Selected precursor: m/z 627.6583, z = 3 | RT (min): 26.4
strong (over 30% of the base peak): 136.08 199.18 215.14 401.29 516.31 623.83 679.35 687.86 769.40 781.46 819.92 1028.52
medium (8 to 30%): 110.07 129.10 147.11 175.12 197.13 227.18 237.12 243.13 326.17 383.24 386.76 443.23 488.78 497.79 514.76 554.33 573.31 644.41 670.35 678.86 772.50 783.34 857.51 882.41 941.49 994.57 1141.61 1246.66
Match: ELTYQTEEDKKN[+0.9840]LLR 0.99
Modified residues: deamidation on N12
Theoretical neutral mass: 1879.9527 Da
Explained intensity: 60%
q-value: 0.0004
From protein: Myosin-6 (MYH6, P13533)
Location: 1851-1865
Protein's organism: Homo sapiens
Matched peaks: {"imm. Y": 136.08, "y1": 175.12, "int. LL-CO": 199.18, "a2": 215.14, "int. LL": 227.18, "b2": 243.13, "b3-H2O": 326.17, "y6++": 386.76, "y3": 401.29, "y4": 516.31, "y9++": 573.31, "y10++": 623.83, "y5": 644.41, "y11-H2O++": 678.86, "y11-NH3++": 679.35, "y11++": 687.86, "y12++": 769.40, "y6": 772.50, "y13++": 819.92, "y10": 1246.66}

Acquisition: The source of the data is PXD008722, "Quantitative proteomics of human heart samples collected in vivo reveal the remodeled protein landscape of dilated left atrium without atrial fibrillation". The sample is from Homo sapiens. Sample conditions: material: right atrium biopsy; clinical group: mitral valve regurgitation; fraction: 6. Proteolysis: trypsin. Data were collected with HCD fragmentation on Q Exactive.